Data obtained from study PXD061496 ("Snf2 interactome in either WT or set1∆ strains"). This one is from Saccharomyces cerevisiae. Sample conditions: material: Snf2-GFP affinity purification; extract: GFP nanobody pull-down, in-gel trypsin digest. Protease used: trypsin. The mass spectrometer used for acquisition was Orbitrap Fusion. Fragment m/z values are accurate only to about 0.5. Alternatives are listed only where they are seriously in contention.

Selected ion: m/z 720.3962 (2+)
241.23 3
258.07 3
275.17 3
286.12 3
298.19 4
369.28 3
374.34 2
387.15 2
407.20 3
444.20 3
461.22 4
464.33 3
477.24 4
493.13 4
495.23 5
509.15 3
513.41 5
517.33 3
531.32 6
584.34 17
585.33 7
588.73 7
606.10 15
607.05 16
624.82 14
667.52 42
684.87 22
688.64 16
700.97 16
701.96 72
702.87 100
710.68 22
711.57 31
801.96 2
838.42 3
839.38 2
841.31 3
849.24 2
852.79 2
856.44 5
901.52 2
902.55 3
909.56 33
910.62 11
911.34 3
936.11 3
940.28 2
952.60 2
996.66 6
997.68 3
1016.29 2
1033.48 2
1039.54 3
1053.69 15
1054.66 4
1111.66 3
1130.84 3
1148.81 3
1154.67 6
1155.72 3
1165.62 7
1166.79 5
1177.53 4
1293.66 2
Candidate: TALTGSPNNPLVQK
Posterior probability: 99%
PTMs: none
Precursor error: -0.1 ppm
Backbone bonds with an ion: 8 of 13
Stretches of unproven order: T1-L3, P7-N9, P10-L11
Peak assignments:
275.17 → y2
286.12 → b3
369.28 → b4-H2O
374.34 → y3
387.15 → b4
444.20 → b5
513.41 → b6-H2O
531.32 → b6
584.34 → y5
585.33 → y5 iso1
711.57 → p-H2O++
838.42 → b9-H2O
856.44 → b9
909.56 → y8
910.62 → y8 iso1
996.66 → y9
997.68 → y9 iso1
1053.69 → y10
1054.66 → y10 iso1
1154.67 → y11
1155.72 → y11 iso1
1165.62 → b12
1166.79 → b12 iso1
1293.66 → b13